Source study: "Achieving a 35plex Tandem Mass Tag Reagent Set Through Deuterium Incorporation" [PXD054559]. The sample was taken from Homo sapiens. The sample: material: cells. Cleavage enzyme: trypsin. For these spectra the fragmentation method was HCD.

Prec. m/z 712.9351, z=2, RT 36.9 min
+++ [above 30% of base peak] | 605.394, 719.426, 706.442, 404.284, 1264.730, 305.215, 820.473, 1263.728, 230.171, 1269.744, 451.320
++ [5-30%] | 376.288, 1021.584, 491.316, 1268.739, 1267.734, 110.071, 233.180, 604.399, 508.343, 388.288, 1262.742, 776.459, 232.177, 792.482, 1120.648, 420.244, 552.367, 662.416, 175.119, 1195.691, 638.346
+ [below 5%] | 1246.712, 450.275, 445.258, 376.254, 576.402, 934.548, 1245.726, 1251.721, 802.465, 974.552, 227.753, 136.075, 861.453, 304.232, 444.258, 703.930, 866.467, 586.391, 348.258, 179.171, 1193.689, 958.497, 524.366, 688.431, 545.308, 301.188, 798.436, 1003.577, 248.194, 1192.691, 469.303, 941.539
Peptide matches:
- (+304.21)-VSLDTPGK(+304.21), probability 99%
Modified residues: a TMTpro tag on the N-terminus and a TMTpro tag on K8 | Elemental formula: C51[13C]14H111N11[15N]4O19 | Calculated monoisotopic mass: 1423.8532 Da | Precursor mass error: +1.7 ppm | Share of listed intensity explained: 59% | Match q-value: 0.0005 | Species: Homo sapiens | Measured neutral mass: 1423.856 Da | Peptide ends: one end was not made by the enzyme
Matched peaks: 305.22 -> whole tag, 376.29 -> a1, 404.28 -> b1, 451.32 -> y1, 491.32 -> b2, 508.34 -> y2, 576.40 -> a3, 586.39 -> b3-H2O, 604.40 -> b3, 605.39 -> y3, 688.43 -> y4-H2O, 703.93 -> precursor-H2O^2+, 706.44 -> y4, 719.43 -> b4, 792.48 -> a5, 802.47 -> b5-H2O, 820.47 -> b5, 934.55 -> y6, 974.55 -> b7, 1003.58 -> y7-H2O, 1021.58 -> y7